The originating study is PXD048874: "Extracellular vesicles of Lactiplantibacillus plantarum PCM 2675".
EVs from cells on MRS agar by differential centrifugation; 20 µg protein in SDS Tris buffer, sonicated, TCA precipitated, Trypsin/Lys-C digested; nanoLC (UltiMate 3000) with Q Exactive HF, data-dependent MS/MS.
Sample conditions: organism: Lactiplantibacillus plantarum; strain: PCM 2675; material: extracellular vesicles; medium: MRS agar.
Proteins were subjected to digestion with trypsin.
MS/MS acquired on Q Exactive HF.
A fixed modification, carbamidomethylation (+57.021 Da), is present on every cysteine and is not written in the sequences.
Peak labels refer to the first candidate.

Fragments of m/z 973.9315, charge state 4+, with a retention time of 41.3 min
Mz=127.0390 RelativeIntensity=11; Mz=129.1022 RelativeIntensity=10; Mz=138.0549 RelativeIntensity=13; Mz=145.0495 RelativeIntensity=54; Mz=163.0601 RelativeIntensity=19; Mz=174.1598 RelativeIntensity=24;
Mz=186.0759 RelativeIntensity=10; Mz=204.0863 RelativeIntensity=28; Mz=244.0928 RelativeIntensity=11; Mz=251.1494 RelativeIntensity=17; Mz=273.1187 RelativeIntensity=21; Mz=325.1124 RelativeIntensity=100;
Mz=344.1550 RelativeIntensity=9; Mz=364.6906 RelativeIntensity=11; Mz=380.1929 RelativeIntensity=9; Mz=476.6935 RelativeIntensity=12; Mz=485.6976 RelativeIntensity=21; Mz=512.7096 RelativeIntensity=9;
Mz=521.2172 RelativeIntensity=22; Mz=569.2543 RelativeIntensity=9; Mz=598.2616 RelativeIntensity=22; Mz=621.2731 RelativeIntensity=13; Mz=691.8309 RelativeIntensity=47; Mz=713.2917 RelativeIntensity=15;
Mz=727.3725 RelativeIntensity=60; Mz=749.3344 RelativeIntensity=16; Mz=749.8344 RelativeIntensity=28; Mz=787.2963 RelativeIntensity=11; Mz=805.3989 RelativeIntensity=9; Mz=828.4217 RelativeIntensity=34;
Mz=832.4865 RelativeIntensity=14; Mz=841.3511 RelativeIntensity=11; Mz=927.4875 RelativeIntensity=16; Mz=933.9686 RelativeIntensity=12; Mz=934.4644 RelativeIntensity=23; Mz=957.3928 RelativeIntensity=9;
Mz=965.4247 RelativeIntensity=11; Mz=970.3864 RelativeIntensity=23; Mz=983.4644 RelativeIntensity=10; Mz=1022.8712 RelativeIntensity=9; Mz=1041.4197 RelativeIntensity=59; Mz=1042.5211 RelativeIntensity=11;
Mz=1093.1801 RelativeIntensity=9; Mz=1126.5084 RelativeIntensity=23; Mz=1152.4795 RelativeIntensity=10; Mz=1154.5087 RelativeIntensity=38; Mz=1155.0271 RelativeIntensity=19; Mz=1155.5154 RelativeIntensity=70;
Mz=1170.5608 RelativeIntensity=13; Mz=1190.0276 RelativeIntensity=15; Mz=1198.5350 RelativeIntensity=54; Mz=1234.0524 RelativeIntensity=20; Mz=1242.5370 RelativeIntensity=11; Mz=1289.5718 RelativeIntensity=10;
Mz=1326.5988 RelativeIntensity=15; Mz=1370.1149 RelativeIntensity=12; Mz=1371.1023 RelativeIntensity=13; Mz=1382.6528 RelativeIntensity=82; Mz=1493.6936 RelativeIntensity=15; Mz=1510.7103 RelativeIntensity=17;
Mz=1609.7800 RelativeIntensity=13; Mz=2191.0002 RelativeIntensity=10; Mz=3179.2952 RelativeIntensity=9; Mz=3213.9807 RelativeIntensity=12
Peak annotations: 727.3725 [y7]; 828.4217 [y8]; 927.4875 [y9]; 1042.5211 [y10]; 1170.5608 [y11]; 1382.6528 [y13]; 691.8309 [y13^2]; 1510.7103 [y14]; 1609.7800 [y15]; 805.3989 [y15^2]; 983.4644 [y18^2]; 1126.5084 [y21^2]; 1155.0271 [y22^2]; 1198.5350 [y23^2]; 1234.0524 [y24^2]; 1326.5988 [y26^2]; 1370.1149 [y27^2]; 251.1494 [b2]; 380.1929 [b3]; 598.2616 [b4]; 713.2917 [b5]; 841.3511 [b6]; 970.3864 [b7]; 485.6976 [b7^2]; 1041.4197 [b8]; 521.2172 [b8^2]; 1154.5087 [b9]; 621.2731 [b10^2]; 749.3344 [b13^2]; 129.1022 [y1-18]; 1493.6936 [y14-17]; 1190.0276 [y23-17^2]; 1289.5718 [y25-17^2]; 476.6935 [b7-18^2]; 512.7096 [b8-17^2]; 244.0928 [internal DQ]; 273.1187 [internal SGQ]; 344.1550 [internal SGQA]; 749.8344 [b13^2 M+1]
First choice: LHEW[Dioxidation]DQEALSGQASGGNDNNQVQPDQDVTPTSGTHK
Reliability: fairly high, 90%
Not ruled out: -
PTMs: dioxidation on W4
Elemental formula: C159H242N50O65
Calculated mass: 3891.7168 Da
Explained intensity: 63%
Bonds covered: 22 of 35
Observed mass: 3891.697 Da
Residues whose order the peaks leave open: L1-H2, G11-Q12, G16-D18, N19-Q21, P24-D25, P30-K36